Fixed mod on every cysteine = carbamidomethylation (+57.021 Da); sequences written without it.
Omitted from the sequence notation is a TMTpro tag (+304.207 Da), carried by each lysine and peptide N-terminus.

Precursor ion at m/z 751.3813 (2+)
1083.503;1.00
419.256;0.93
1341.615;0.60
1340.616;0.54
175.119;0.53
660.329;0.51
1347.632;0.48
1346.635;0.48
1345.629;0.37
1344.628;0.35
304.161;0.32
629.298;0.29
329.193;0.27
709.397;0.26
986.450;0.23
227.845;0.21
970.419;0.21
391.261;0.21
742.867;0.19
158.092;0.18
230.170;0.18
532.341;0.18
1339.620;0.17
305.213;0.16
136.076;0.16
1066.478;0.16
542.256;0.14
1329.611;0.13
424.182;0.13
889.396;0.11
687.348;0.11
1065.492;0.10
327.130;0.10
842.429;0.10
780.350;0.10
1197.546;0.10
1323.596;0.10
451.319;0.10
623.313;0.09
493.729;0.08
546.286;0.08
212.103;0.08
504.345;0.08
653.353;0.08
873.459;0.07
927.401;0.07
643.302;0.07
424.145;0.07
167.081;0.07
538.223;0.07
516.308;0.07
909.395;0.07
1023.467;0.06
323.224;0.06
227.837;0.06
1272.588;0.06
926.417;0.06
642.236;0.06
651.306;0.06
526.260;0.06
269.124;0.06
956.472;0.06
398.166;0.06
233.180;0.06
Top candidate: NPPGGDNLEER
Est. probability: 99%
Monoisotopic mass: 1500.7493 Da
Precursor error: -0.9 ppm
Bond coverage: 7 of 10
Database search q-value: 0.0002
Protein: Cell cycle control protein 50A (TMEM30A, Q9NV96)
Position in protein: 216-226
Order taken from the database: G4-D6, L8-E9
Annotated peaks: [(175.119, "y1 +R"), (304.161, "y2 +E"), (546.286, "y4 +LE"), (660.329, "y5 +N"), (889.396, "y8 +GGD"), (986.450, "y9 +P"), (493.729, "y9 2+"), (1083.503, "y10 +P"), (542.256, "y10 2+"), (419.256, "b1 +N"), (516.308, "b2 +P"), (842.429, "b6"), (956.472, "b7 +N"), (158.092, "y1-NH3"), (643.302, "y5-NH3"), (1065.492, "y10-H2O"), (1066.478, "y10-NH3"), (653.353, "b4-NH3"), (709.397, "b5-H2O"), (391.261, "a1"), (742.867, "prec-NH3 2+"), (212.103, "internal-PGG"), (327.130, "internal-PGGD"), (424.182, "internal-PPGGD"), (538.223, "internal-PPGGDN"), (305.213, "cleaved tag")]

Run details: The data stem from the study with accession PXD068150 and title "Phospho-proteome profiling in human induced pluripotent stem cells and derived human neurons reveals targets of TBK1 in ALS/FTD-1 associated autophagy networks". Organism(s): Homo sapiens. Protein digestion was performed with trypsin. The data were collected using HCD fragmentation.